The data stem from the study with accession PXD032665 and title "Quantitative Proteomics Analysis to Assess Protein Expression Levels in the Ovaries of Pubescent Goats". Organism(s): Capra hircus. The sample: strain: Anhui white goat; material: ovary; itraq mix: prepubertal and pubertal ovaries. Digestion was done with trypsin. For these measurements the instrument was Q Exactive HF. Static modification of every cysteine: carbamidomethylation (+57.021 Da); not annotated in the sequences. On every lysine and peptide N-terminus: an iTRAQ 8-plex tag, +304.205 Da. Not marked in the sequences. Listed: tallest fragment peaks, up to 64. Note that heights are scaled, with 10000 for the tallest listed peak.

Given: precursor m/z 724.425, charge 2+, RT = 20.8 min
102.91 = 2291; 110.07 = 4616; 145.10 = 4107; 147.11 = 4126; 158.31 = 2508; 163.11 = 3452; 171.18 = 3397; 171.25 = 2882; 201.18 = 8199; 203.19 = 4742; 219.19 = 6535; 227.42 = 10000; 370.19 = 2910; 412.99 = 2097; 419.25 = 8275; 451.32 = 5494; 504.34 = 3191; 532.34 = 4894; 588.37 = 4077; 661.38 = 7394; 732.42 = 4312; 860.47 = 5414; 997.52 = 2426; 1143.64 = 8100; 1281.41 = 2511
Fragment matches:
110.07: imm(H)
419.25: b1
451.32: y1
504.34: a2
532.34: b2
588.37: y2
661.38: b3
732.42: b4
860.47: b5
997.52: b6
Ranked matches:
#1 NLEAQHK	firm, 99%
PTMs: only the fixed ones; Monoisotopic mass: 1446.8404 Da; Share of listed intensity explained: 42%; Bonds covered: 6 of 6; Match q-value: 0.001; Order taken from the database: none